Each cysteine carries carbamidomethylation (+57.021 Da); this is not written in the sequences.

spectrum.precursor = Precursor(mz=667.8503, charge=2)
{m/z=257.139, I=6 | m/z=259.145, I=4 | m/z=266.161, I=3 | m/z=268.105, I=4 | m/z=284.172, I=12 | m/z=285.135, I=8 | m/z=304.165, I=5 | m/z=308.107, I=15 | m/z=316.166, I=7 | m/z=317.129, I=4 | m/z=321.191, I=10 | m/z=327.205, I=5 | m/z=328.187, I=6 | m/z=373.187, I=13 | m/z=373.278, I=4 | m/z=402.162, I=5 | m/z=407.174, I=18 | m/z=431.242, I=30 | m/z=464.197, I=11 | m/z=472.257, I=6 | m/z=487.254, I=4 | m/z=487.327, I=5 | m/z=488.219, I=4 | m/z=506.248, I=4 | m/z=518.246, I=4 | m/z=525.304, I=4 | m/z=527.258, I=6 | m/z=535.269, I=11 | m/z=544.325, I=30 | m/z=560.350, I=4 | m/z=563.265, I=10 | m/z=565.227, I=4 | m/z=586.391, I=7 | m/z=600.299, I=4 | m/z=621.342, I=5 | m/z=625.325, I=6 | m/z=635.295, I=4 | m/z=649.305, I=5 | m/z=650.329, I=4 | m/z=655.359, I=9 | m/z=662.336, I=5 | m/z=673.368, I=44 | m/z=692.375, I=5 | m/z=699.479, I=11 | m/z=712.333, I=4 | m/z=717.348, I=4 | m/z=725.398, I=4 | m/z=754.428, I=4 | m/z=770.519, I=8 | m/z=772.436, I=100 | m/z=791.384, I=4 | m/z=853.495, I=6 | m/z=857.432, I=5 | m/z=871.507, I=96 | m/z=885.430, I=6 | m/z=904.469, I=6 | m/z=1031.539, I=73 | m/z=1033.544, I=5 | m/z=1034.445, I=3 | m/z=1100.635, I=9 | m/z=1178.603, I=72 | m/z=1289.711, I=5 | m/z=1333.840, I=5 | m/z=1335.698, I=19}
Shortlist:
1) GVFCVVEIFHK, 0.99
Molecular formula: C63H95N15O15S
Precursor error: +0.6 ppm
Bond coverage: 8 of 10
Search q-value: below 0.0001
Protein match: Trichohyalin-like protein 1 (Tchhl1, Q9D3P1)
Species: Mus musculus
Neutral mass: 1333.686 Da
Stretches of unproven order: G1-V2, H10-K11
Interpreted peaks:
internal-FH-CO: 257.139
y2-H2O: 266.161
y2: 284.172
internal-FH: 285.135
b3: 304.165
internal-FC: 308.107
y5-H2O²⁺: 328.187
internal-VFC: 407.174
y3: 431.242
b4: 464.197
internal-CVVE: 488.219
internal-VFCV: 506.248
a5: 535.269
y4: 544.325
b5: 563.265
y5-H2O: 655.359
b6: 662.336
y5: 673.368
y6-H2O: 754.428
y6: 772.436
b7: 791.384
y7-H2O: 853.495
y7: 871.507
b8: 904.469
y8: 1031.539
y9: 1178.603

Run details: Organism: Mus musculus. Conditions of this sample: material: bone marrow myeloma cells; treatment: immunoprecipitation with anti-YBX1 antibody; extract: YBX1 immunoprecipitate, in-gel trypsin digest. The protease used was trypsin. For these measurements the instrument was Q Exactive HF and fragmentation was done by CID.